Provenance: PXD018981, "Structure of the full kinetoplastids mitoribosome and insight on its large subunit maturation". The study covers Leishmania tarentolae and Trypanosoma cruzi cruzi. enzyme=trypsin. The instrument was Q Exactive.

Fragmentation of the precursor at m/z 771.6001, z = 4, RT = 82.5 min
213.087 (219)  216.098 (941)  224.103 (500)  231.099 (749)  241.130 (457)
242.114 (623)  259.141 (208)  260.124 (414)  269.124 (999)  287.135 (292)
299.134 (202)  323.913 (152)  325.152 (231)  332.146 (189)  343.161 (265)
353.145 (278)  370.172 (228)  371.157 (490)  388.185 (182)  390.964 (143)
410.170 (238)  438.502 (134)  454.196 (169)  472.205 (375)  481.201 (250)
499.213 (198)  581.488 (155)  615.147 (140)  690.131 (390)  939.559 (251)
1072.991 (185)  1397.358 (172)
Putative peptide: GASATETSAYSESFHEMNEDTKREHLR 0.60; none of these 0.40
Neutral mass: 3082.371 Da
Explained peaks: b3 at 216.098 | internal SAT-H2O at 242.114 | a4 at 259.141 | internal SAT at 260.124 | b4-H2O at 269.124 | b4 at 287.135 | internal TET at 332.146 | b5-H2O at 370.172 | b5 at 388.185 | b6-H2O at 499.213 | y7 at 939.559 | y17++ at 1072.991